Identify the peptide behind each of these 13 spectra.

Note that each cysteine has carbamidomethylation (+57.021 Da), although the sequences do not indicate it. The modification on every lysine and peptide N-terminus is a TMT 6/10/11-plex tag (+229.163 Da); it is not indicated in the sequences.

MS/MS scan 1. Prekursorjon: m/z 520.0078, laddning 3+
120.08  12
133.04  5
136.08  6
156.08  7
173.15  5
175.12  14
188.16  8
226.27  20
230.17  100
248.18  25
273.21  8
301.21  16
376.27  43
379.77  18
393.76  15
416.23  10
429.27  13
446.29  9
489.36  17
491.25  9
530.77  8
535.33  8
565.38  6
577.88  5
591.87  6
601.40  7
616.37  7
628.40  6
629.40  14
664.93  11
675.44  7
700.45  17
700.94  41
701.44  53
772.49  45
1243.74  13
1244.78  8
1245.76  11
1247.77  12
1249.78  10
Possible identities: {"AQKPWLK": "confident"}
Chemical formula: C66[13C]12H127N14[15N]3O15
Monoisotopic mass: 1557.0011 Da
Mass error: +0.3 ppm
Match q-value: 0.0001
Neutral mass: 1557.002 Da
Interpreted peaks:
- 376.27: y1
- 489.36: y2
- 675.44: y3
- 772.49: y4
- 565.38: y5^2
- 629.40: y6^2
- 301.21: b1
- 429.27: b2
- 393.76: b3^2
- 535.33: b5^2
- 591.87: b6^2
- 273.21: a1
- 230.17: cleaved tag

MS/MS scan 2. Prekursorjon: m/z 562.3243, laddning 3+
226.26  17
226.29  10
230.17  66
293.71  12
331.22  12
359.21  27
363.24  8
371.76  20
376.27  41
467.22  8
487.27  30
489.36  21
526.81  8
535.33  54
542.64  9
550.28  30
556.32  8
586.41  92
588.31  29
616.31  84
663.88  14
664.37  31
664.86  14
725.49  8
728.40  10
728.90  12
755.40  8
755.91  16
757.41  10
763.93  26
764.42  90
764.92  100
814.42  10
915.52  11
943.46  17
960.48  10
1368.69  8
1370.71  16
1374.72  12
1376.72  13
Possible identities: {"EQEPTERPLK": "confident"}
Chemical formula: C68[13C]8H127N17[15N]2O23
Monoisotopic mass: 1683.9561 Da
Mass error: -3.0 ppm
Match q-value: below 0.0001
Neutral mass: 1683.951 Da
Interpreted peaks:
- 376.27: y1
- 489.36: y2
- 586.41: y3
- 293.71: y3^2
- 371.76: y4^2
- 535.33: y7^2
- 663.88: y9^2
- 359.21: b1
- 487.27: b2
- 616.31: b3
- 814.42: b5
- 943.46: b6
- 550.28: b7^2
- 725.49: y4-17
- 363.24: y4-17^2
- 526.81: y7-17^2
- 331.22: a1
- 588.31: a3
- 556.32: parent-18^3
- 230.17: cleaved tag

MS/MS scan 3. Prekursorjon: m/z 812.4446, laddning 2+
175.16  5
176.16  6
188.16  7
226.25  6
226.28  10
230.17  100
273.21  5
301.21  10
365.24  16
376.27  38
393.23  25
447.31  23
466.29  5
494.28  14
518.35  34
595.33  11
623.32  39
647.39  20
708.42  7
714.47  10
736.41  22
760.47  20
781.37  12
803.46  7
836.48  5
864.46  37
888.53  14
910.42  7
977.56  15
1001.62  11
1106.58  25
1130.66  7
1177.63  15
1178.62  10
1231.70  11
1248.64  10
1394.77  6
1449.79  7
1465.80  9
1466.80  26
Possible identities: {"AFSMDEPVAAK": "confident"}
Chemical formula: C67[13C]8H120N14[15N]2O21S
Monoisotopic mass: 1622.8744 Da
Mass error: +0.2 ppm
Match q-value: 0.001
Neutral mass: 1622.875 Da
Interpreted peaks:
- 376.27: y1
- 447.31: y2
- 518.35: y3
- 714.47: y5
- 301.21: b1
- 781.37: b5
- 910.42: b6
- 273.21: a1
- 230.17: cleaved tag

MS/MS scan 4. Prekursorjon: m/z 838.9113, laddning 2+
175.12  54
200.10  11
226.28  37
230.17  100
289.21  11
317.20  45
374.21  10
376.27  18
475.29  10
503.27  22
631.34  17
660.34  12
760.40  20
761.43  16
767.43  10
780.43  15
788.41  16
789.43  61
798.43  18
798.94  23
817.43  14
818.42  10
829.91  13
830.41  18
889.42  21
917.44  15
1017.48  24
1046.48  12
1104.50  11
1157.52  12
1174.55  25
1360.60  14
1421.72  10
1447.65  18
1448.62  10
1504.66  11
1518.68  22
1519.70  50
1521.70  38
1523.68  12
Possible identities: {"SWQEEQSAQAQR": "confident"}
Chemical formula: C67[13C]4H110N21[15N]O25
Monoisotopic mass: 1675.8117 Da
Mass error: -2.2 ppm
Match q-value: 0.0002
Neutral mass: 1675.808 Da
Interpreted peaks:
- 175.12: y1
- 374.21: y3
- 660.34: y6
- 788.41: y7
- 917.44: y8
- 1046.48: y9
- 1174.55: y10
- 1360.60: y11
- 317.20: b1
- 503.27: b2
- 631.34: b3
- 760.40: b4
- 889.42: b5
- 1017.48: b6
- 1104.50: b7
- 1157.52: y10-17
- 289.21: a1
- 475.29: a2
- 829.91: parent-18^2
- 830.41: parent-17^2
- 200.10: internal-AQ
- 230.17: cleaved tag

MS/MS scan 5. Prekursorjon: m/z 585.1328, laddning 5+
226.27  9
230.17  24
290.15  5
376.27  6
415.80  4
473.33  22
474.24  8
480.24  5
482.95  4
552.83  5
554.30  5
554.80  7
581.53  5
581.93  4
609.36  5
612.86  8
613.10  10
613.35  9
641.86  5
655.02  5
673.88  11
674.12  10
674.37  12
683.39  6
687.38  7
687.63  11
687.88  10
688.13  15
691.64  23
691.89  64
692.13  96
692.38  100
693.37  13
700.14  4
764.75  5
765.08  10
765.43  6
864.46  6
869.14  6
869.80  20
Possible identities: {"EDKEKEEEEEEKPK": "probable"}
Chemical formula: C113[13C]20H218N23[15N]5O43
Monoisotopic mass: 2920.6255 Da
Mass error: +0.7 ppm
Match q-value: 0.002
Neutral mass: 2920.628 Da
Interpreted peaks:
- 376.27: y1
- 473.33: y2
- 415.80: y3^2
- 609.36: y6^2
- 673.88: y7^2
- 474.24: b2
- 482.95: b6^3
- 655.02: b10^3
- 581.53: parent-18^5
- 230.17: cleaved tag

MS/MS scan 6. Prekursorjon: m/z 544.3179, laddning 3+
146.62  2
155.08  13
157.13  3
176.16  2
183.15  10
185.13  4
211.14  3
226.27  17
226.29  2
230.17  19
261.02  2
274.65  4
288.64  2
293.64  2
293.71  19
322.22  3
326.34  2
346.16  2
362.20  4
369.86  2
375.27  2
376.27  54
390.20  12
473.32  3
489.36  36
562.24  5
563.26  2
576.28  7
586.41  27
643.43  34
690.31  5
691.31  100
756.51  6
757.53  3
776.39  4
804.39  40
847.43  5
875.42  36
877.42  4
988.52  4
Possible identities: {"CWDIALGPLK": "confident"}
Chemical formula: C70[13C]8H125N15[15N]2O18S
Monoisotopic mass: 1629.9318 Da
Mass error: +0.0 ppm
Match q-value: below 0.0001
Neutral mass: 1629.932 Da
Interpreted peaks:
- 376.27: y1
- 489.36: y2
- 586.41: y3
- 293.71: y3^2
- 643.43: y4
- 322.22: y4^2
- 756.51: y5
- 390.20: b1
- 576.28: b2
- 691.31: b3
- 804.39: b4
- 875.42: b5
- 988.52: b6
- 362.20: a1
- 776.39: a4
- 847.43: a5
- 155.08: internal-GP
- 157.13: internal-IA-28
- 183.15: internal-PL-28
- 185.13: internal-IA
- 211.14: internal-PL
- 230.17: cleaved tag

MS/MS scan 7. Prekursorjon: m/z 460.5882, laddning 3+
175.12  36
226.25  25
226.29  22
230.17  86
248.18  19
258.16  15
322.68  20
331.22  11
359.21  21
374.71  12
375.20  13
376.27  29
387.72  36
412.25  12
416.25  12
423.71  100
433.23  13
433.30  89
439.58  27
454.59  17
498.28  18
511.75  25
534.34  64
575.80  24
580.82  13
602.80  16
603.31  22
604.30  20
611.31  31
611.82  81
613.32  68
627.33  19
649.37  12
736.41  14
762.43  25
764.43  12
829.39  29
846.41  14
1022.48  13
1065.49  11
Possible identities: {"ERESDTGK": "confident"}
Chemical formula: C51[13C]8H100N14[15N]2O21
Monoisotopic mass: 1378.7458 Da
Mass error: -2.2 ppm
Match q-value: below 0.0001
Neutral mass: 1378.743 Da
Interpreted peaks:
- 376.27: y1
- 433.30: y2
- 534.34: y3
- 649.37: y4
- 736.41: y5
- 433.23: y6^2
- 359.21: b1
- 258.16: b2^2
- 322.68: b3^2
- 846.41: b5
- 423.71: b5^2
- 498.28: b2-17
- 627.33: b3-17
- 829.39: b5-17
- 331.22: a1
- 454.59: parent-18^3
- 230.17: cleaved tag

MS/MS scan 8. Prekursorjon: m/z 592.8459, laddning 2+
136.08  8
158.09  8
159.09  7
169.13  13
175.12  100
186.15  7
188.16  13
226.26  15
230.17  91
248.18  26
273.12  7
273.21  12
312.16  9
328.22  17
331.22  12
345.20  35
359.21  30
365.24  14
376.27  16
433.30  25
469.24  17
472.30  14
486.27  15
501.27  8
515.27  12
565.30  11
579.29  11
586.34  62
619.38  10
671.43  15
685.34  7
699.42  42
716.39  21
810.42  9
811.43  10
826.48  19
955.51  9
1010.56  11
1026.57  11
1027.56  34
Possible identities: {"ELNLPVDR": "confident"}
Chemical formula: C49[13C]4H90N13[15N]O16
Monoisotopic mass: 1183.6764 Da
Mass error: +0.7 ppm
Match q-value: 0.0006
Neutral mass: 1183.677 Da
Interpreted peaks:
- 175.12: y1
- 486.27: y4
- 826.48: y7
- 359.21: b1
- 472.30: b2
- 586.34: b3
- 699.42: b4
- 158.09: y1-17
- 273.12: y2-17
- 469.24: y4-17
- 331.22: a1
- 671.43: a4
- 312.16: internal-PVD
- 230.17: cleaved tag

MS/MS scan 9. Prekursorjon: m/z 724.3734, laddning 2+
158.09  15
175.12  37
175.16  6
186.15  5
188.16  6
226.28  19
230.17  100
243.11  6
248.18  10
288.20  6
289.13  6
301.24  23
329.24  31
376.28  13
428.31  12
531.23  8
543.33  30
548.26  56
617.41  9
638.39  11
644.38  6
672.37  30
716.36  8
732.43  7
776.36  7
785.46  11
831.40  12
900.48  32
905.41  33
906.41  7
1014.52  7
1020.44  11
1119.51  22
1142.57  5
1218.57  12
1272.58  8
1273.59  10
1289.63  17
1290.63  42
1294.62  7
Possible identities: {"VVDELDNQMR": "confident"}
Chemical formula: C57[13C]4H103N16[15N]O21S
Monoisotopic mass: 1446.7340 Da
Mass error: -1.2 ppm
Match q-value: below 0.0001
Neutral mass: 1446.732 Da
Interpreted peaks:
- 175.12: y1
- 548.26: y4
- 776.36: y6
- 905.41: y7
- 1020.44: y8
- 1119.51: y9
- 329.24: b1
- 428.31: b2
- 543.33: b3
- 672.37: b4
- 785.46: b5
- 900.48: b6
- 1014.52: b7
- 1142.57: b8
- 158.09: y1-17
- 289.13: y2-17
- 531.23: y4-17
- 301.24: a1
- 644.38: a4
- 243.11: internal-NQ
- 230.17: cleaved tag

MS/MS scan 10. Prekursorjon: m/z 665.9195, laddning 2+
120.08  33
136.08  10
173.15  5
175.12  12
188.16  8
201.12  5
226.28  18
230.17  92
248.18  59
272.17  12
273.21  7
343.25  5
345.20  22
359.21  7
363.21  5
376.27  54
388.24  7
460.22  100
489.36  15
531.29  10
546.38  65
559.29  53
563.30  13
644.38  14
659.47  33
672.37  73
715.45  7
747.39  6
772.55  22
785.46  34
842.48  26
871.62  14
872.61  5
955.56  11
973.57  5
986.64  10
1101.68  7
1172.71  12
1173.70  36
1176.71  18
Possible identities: {"DDVLIGLK": "confident"}
Chemical formula: C55[13C]8H109N11[15N]2O17
Monoisotopic mass: 1329.8273 Da
Mass error: -2.2 ppm
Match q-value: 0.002
Neutral mass: 1329.824 Da
Interpreted peaks:
- 376.27: y1
- 489.36: y2
- 546.38: y3
- 659.47: y4
- 772.55: y5
- 871.62: y6
- 986.64: y7
- 345.20: b1
- 460.22: b2
- 559.29: b3
- 672.37: b4
- 785.46: b5
- 842.48: b6
- 955.56: b7
- 531.29: a3
- 644.38: a4
- 230.17: cleaved tag

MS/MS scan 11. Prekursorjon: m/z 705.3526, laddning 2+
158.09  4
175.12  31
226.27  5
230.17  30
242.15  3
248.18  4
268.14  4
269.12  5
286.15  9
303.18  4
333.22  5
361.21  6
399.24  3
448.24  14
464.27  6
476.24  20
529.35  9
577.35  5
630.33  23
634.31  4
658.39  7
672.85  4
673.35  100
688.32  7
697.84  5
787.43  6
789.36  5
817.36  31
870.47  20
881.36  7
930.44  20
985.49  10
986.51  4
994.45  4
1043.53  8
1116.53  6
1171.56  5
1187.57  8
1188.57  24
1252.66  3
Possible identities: {"MDM[+15.9949]EEIIQR": "confident"}
Chemical formula: C55[13C]4H101N14[15N]O20S2
Monoisotopic mass: 1408.6893 Da
Mass error: +0.9 ppm
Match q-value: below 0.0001
Neutral mass: 1408.691 Da
Interpreted peaks:
- 175.12: y1
- 303.18: y2
- 529.35: y4
- 658.39: y5
- 787.43: y6
- 361.21: b1
- 476.24: b2
- 881.36: b5
- 158.09: y1-17
- 286.15: y2-17
- 399.24: y3-17
- 870.47: y7-64
- 985.49: y8-64
- 688.32: b4-64
- 817.36: b5-64
- 930.44: b6-64
- 1043.53: b7-64
- 333.22: a1
- 448.24: a2
- 673.35: parent-64^2
- 230.17: cleaved tag

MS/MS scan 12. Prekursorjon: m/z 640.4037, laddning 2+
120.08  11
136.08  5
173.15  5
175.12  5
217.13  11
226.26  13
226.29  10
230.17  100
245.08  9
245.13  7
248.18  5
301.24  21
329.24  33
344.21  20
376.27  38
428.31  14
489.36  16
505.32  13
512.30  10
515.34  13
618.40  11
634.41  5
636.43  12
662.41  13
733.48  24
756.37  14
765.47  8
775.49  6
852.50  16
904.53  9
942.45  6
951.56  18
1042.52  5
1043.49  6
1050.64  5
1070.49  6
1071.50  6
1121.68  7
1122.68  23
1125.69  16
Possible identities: {"VVSFLEK": "confident"}
Chemical formula: C55[13C]8H104N10[15N]2O15
Monoisotopic mass: 1278.7953 Da
Mass error: -1.9 ppm
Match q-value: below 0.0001
Neutral mass: 1278.793 Da
Interpreted peaks:
- 376.27: y1
- 505.32: y2
- 618.40: y3
- 765.47: y4
- 852.50: y5
- 951.56: y6
- 329.24: b1
- 428.31: b2
- 515.34: b3
- 662.41: b4
- 775.49: b5
- 904.53: b6
- 301.24: a1
- 634.41: a4
- 120.08: F immonium
- 230.17: cleaved tag

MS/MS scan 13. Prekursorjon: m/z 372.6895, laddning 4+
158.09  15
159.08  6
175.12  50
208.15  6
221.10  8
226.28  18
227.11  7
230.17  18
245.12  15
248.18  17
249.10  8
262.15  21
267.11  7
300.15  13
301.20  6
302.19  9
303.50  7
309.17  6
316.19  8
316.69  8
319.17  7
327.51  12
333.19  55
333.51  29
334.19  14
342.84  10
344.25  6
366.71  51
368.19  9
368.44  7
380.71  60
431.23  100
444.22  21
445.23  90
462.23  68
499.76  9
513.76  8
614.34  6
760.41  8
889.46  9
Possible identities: {"RGTSEEHEASR": "confident"}
Chemical formula: C56[13C]4H99N20[15N]O23
Monoisotopic mass: 1486.7327 Da
Mass error: -2.6 ppm
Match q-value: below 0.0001
Neutral mass: 1486.729 Da
Interpreted peaks:
- 175.12: y1
- 262.15: y2
- 333.19: y3
- 462.23: y4
- 300.15: y5^2
- 316.19: b4^2
- 760.41: b5
- 380.71: b5^2
- 889.46: b6
- 445.23: b6^2
- 513.76: b7^2
- 342.84: b7^3
- 158.09: y1-17
- 245.12: y2-17
- 444.22: y4-18
- 614.34: b4-17
- 368.19: parent-18^4
- 159.08: internal-GT
- 249.10: internal-EH-18
- 267.11: internal-EH
- 230.17: cleaved tag
- 368.44: parent-18^4+i

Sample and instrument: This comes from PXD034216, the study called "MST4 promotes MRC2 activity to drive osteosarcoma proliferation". The origin of the sample is Homo sapiens. The sample: strain: SaOS-2; material: osteosarcoma cells; tmt mix: MST4 overexpression and empty vector control, three replicates each. The digest was prepared with trypsin. Spectra were recorded on Orbitrap Fusion using HCD fragmentation.